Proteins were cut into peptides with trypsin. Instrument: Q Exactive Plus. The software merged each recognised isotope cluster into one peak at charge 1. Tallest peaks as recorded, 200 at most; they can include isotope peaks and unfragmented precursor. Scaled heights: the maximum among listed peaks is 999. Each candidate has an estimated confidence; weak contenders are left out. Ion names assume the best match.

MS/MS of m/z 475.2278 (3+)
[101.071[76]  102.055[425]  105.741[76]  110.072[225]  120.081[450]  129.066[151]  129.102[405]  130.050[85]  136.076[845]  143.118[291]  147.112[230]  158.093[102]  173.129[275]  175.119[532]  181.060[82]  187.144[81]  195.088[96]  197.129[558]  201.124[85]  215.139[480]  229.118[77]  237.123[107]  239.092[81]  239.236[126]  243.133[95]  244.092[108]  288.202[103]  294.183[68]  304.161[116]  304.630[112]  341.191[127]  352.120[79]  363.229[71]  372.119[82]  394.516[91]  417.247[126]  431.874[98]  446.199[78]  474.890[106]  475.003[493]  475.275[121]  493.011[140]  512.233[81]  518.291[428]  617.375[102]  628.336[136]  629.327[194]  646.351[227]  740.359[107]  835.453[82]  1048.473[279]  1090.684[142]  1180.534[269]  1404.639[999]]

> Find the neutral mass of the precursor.
That works out to 1422.662 Da: (m/z − 1.00728) × 3.

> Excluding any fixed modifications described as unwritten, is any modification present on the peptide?
None to report.

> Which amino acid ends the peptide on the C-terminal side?
Residue: arginine (R).

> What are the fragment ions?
{"175.12": "y1 +R", "304.16": "y2 +E", "417.25": "y3 +L", "518.29": "y4 +T", "646.35": "y5 +Q", "394.52": "y9^3", "243.13": "b2 +EI", "158.09": "y1-NH3", "628.34": "y5-H2O", "629.33": "y5-NH3", "102.06": "a1", "215.14": "a2", "101.07": "imm Q", "136.08": "imm Y"}

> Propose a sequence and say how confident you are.
1. EIENYEQTLER [0.99]